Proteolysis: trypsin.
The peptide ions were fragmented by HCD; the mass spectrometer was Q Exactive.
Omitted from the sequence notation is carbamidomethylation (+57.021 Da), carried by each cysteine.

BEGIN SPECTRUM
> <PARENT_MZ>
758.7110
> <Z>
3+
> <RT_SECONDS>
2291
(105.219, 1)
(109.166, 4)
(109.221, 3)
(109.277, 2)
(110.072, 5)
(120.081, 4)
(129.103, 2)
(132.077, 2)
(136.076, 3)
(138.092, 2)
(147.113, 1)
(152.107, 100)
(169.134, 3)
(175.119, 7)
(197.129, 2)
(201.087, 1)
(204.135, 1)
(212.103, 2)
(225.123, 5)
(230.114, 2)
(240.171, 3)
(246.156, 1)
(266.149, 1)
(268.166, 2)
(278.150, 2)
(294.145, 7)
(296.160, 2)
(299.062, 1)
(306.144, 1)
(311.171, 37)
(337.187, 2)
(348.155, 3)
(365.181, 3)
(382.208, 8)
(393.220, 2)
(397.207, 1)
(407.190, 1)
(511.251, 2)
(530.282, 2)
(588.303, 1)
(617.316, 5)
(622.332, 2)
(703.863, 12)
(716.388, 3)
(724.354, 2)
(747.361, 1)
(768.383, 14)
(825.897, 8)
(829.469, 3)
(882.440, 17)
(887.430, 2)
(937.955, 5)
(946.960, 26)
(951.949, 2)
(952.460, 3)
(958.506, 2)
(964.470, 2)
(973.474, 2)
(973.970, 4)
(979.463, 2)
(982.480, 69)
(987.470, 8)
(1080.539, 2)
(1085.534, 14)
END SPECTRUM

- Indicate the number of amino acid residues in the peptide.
  Peptide length = 18 residues.

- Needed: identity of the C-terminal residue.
  Arginine, R.

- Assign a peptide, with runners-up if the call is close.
  NK[+68.0262]AELDEYREELVSHFAR
Confidence: high, 99%

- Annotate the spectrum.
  {"immonium H": 110.072, "immonium F": 120.081, "immonium Y": 136.076, "y_1": 175.119, "int(AE)": 201.087, "int(K[+68.0262]A-CO)": 240.171, "y_2": 246.156, "int(K[+68.0262]A)": 268.166, "b_2-NH3": 294.145, "b_2": 311.171, "b_3-NH3": 365.181, "b_3": 382.208, "y_3": 393.220, "int(K[+68.0262]AE)": 397.207, "b_4": 511.251, "y_4": 530.282, "y_5": 617.316, "y_10++": 622.332, "y_11++": 703.863, "y_6": 716.388, "y_12++": 768.383, "y_13++": 825.897, "y_7": 829.469, "y_14++": 882.440, "y_15-H2O++": 937.955, "y_15++": 946.960, "y_8": 958.506, "y_16-H2O++": 973.474, "y_16-NH3++": 973.970, "y_16++": 982.480, "y_17++": 1080.539}

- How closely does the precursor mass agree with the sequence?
  The theoretical m/z is 758.7098, which gives an error of +1.5 ppm.

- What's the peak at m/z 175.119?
  The peak at m/z 175.119 is y_1: the last residue (R), charge 1+.